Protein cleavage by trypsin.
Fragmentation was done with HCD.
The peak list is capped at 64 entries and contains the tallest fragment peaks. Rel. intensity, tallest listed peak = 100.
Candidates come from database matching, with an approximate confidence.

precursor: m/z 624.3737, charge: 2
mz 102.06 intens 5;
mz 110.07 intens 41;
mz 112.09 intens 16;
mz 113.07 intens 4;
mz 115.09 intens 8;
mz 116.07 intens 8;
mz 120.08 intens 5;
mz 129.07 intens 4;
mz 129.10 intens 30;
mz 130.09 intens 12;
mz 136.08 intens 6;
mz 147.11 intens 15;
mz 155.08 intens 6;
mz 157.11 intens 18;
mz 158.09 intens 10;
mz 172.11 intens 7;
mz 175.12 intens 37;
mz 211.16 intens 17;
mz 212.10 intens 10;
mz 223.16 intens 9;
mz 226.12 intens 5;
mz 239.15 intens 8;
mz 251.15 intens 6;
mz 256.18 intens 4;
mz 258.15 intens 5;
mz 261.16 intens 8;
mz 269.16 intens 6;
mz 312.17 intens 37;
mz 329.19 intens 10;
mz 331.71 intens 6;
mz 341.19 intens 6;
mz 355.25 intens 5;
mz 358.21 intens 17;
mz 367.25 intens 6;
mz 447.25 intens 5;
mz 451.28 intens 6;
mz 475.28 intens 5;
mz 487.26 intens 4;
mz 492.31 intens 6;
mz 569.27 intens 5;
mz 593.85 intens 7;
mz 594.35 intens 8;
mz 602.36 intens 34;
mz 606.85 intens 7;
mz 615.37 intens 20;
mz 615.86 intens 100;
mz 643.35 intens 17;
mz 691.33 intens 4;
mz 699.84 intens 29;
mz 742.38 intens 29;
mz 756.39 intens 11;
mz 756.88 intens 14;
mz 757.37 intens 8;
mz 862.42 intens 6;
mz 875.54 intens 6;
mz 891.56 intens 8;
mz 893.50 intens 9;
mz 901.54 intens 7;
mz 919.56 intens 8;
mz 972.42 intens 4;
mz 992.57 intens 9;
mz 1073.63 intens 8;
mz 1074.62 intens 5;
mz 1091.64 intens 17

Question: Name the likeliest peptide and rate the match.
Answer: RVVHLGVGTPGR - 0.99

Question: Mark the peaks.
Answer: 110.07 Imm-H; 112.09 Imm-R-NH3; 155.08 int PG; 157.11 y1-H2O; 158.09 y1-NH3; 175.12 y1; 223.16 int HL-CO; 239.15 b2-NH3; 251.15 int HL; 256.18 b2; 258.15 int VGT; 312.17 y3-NH3; 329.19 y3; 331.71 b6^2+; 355.25 b3; 447.25 y9^2+; 451.28 b9-H2O^2+; 475.28 b4-NH3; 487.26 y5; 492.31 b4; 615.37 precursor-H2O^2+; 615.86 precursor-NH3^2+; 643.35 y7; 891.56 a9; 893.50 y9; 901.54 b9-H2O; 919.56 b9; 992.57 y10; 1073.63 b11; 1074.62 y11-NH3; 1091.64 y11

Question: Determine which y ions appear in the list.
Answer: y1, y3, y5, y7, y9, y10 and y11.

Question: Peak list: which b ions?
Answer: b2, b3, b4, b6, b9 and b11.

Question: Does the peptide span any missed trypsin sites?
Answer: 1, C-terminal to R1.

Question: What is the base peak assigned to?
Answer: Assignment for m/z 615.86: precursor-NH3^2+, i.e. the whole peptide after loss of ammonia.